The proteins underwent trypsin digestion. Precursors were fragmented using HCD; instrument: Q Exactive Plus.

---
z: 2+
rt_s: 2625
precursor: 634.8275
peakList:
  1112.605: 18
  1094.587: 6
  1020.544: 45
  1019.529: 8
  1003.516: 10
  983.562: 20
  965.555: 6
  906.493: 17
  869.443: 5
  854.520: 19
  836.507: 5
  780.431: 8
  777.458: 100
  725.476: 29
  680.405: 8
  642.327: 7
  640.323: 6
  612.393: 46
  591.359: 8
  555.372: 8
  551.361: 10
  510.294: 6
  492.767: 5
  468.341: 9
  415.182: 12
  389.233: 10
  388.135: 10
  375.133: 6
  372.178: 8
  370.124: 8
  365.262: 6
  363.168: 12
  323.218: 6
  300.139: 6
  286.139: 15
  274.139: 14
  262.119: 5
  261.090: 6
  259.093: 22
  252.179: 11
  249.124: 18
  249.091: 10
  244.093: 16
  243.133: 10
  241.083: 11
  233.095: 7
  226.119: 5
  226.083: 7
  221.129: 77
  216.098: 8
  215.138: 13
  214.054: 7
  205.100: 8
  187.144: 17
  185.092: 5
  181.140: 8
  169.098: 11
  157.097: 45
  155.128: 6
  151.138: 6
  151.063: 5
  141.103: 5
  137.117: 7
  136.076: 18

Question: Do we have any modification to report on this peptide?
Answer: Yes. Modification list: a heavy SILAC label on R11.

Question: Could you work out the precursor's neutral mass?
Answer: It comes to 1267.640 Da, via (m/z − 1.00728) × 2.

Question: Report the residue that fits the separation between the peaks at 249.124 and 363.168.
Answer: The gap is 114.044, which matches asparagine (N), residue mass 114.043.

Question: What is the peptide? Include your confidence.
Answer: TFNEPESVIAR(+6)
Conf.: 0.90

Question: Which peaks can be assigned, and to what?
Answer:
| m/z | ion |
|---|---|
| 777.46 | y7 |
| 221.13 | a2 |
| 1020.54 | y9 |
| 249.12 | b2 |
| 906.49 | y8 |
| 363.17 | b3 |
| 252.18 | y2 |
| 389.23 | y7++ |
| 551.36 | y5 |
| 1003.52 | y9-NH3 |
| 181.14 | y1 |
| 680.41 | y6 |
| 365.26 | y3 |

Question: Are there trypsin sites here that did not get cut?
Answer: Missed sites: 0.

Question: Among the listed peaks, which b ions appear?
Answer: b2 and b3.

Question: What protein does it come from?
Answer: Bromodomain and WD repeat-containing protein 1 (BRWD1, Q9NSI6), residues 1238 to 1248.

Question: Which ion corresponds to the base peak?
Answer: m/z: 777.458 | Ion: y7 | Description: the last 7 residues (PESVIAR), charge 1+